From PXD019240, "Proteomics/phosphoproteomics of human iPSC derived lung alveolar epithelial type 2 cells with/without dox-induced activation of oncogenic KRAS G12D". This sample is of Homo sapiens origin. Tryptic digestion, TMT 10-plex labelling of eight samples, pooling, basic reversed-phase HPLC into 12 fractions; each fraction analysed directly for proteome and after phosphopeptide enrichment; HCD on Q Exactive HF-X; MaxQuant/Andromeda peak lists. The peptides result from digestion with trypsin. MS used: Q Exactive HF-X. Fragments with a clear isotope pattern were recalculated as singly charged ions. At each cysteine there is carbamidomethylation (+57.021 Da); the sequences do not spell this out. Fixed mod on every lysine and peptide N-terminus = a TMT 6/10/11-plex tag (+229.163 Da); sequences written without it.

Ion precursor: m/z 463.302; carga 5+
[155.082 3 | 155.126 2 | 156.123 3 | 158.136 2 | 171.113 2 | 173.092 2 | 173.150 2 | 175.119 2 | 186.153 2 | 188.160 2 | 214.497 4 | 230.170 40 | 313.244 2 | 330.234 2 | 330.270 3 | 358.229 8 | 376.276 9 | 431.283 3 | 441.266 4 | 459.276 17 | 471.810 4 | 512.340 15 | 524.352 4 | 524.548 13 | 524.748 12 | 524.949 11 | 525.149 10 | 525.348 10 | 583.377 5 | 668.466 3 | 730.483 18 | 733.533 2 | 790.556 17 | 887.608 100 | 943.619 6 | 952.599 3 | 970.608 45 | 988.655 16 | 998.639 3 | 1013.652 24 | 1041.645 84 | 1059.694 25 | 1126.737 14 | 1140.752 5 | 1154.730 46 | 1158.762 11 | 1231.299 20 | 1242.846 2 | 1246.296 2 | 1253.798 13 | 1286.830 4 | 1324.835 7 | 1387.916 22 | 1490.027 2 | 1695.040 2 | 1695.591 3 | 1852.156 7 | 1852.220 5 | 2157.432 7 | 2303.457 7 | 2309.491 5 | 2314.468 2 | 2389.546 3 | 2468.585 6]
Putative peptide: GATPGKALVATPGKK (0.99)
PTMs: only the fixed ones
Chemical formula: C94[13C]16H190N22[15N]4O26
Explained intensity: 70%
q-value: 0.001
From protein: Nucleolin (NCL, P19338)
Taxon: Homo sapiens
Measured neutral mass: 2311.474 Da
Fragment annotation:
ion	m/z
int(PG)	155.082
int(VA)	171.113
int(AT)	173.092
intact tag	230.170
a2	330.234
b2	358.229
y1	376.276
a3	431.283
b3-H2O	441.266
b3	459.276
int(PGK)	512.340
int(PGKA)	583.377
y2	733.533
y3	790.556
y4	887.608
b6-H2O	952.599
b6	970.608
y5	988.655
y14(2+)	1013.652
b7	1041.645
y6	1059.694
a8	1126.737
y7-H2O	1140.752
b8	1154.730
y7	1158.762
b9	1253.798
b10	1324.835